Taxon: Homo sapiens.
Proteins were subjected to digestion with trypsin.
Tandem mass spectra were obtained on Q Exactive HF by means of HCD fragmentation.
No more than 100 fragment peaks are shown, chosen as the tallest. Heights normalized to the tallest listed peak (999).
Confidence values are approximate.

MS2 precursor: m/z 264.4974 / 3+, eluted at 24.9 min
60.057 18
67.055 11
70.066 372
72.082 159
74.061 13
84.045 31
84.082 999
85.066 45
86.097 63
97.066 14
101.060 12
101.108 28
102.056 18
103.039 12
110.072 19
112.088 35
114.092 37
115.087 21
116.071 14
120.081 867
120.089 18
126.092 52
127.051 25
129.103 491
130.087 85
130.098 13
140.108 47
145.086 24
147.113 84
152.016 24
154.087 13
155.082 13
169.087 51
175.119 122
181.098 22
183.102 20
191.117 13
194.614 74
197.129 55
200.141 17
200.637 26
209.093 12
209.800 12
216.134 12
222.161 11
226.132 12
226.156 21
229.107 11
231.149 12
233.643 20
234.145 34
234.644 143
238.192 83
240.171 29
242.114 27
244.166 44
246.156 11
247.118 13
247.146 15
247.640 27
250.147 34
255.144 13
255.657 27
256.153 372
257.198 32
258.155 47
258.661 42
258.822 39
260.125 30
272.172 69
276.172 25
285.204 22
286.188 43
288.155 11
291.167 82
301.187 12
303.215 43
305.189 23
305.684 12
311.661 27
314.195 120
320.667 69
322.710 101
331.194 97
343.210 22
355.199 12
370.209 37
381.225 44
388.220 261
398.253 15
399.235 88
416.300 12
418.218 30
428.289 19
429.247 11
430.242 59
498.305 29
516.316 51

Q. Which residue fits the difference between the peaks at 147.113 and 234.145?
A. The two peaks differ by 87.032; this matches serine (S), residue mass 87.032.

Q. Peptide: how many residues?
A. Number of residues: 7.

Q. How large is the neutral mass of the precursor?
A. 790.470 Da [(m/z − 1.00728) × 3].

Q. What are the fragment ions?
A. 84.082 is K-NH3 immonium, 120.081 is F immonium, 129.103 is y1-H2O, 70.066 is P immonium, 388.220 is y4, 314.195 is y6-NH3++, 322.710 is y6++, 130.087 is y1-NH3, 147.113 is y1, 291.167 is y3, 194.614 is y4++, 516.316 is y5, 258.661 is y5++, 258.822 is p-NH3+++, 370.209 is y4-H2O, 250.147 is y5-NH3++, 234.145 is y2, 498.305 is y5-H2O, 101.108 is K immonium, 242.114 is internal PGS, 276.172 is b2, 74.061 is y1++, 216.134 is y2-H2O

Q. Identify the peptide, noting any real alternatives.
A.
  FKKPGSK (confidence 99%)

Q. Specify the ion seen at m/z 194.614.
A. The annotation at m/z 194.614 is y4++, which stands for the last 4 residues (PGSK), charge 2+.

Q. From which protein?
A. Polypyrimidine tract-binding protein 2 (PTBP2, Q9UKA9), residues 439 to 445; it is shared, with other genes numbering 2.

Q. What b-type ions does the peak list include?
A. b2.

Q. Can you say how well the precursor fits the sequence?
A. Calculated m/z 264.4973 implies an error of +0.3 ppm.